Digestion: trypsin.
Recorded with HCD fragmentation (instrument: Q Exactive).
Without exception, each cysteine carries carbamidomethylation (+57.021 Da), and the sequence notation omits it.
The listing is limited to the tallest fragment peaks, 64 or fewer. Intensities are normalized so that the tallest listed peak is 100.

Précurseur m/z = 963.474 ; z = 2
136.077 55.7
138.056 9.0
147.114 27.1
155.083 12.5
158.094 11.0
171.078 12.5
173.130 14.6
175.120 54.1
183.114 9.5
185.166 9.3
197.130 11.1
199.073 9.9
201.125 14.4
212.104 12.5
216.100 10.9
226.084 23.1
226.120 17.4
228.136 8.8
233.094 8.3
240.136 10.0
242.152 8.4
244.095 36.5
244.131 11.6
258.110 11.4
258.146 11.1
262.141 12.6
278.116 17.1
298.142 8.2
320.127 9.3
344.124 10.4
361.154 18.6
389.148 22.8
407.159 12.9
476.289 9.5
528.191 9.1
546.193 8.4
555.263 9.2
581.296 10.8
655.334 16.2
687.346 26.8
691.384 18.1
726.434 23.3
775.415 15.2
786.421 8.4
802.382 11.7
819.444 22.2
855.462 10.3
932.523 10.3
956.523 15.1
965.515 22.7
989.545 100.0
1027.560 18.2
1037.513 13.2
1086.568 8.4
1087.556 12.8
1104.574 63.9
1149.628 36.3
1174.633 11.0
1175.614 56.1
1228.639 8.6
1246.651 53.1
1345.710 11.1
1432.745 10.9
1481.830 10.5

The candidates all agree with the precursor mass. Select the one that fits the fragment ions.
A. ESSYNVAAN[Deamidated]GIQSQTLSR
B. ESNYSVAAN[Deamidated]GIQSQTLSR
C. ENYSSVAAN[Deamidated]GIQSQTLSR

Result: C, ENYSSVAAN[Deamidated]GIQSQTLSR. Per candidate, the matched b and y ions number 10 for A, 11 for B and 13 for C.

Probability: 99%
Annotation: 136.077 -> imm(Y), 158.094 -> y1-NH3, 173.130 -> internal LS-CO, 175.120 -> y1, 183.114 -> internal LS-H2O, 201.125 -> internal LS, 216.100 -> a2, 226.084 -> b2-H2O, 240.136 -> internal SVA-H2O, 242.152 -> internal IQ, 244.095 -> b2, 258.110 -> internal AAN[Deamidated], 258.146 -> internal SVA, 278.116 -> internal NY, 389.148 -> b3-H2O, 407.159 -> b3, 476.289 -> y4, 691.384 -> y6, 819.444 -> y7, 932.523 -> y8, 989.545 -> y9, 1086.568 -> y10-H2O, 1087.556 -> y10-NH3, 1104.574 -> y10, 1175.614 -> y11, 1228.639 -> y12-H2O, 1246.651 -> y12, 1345.710 -> y13, 1432.745 -> y14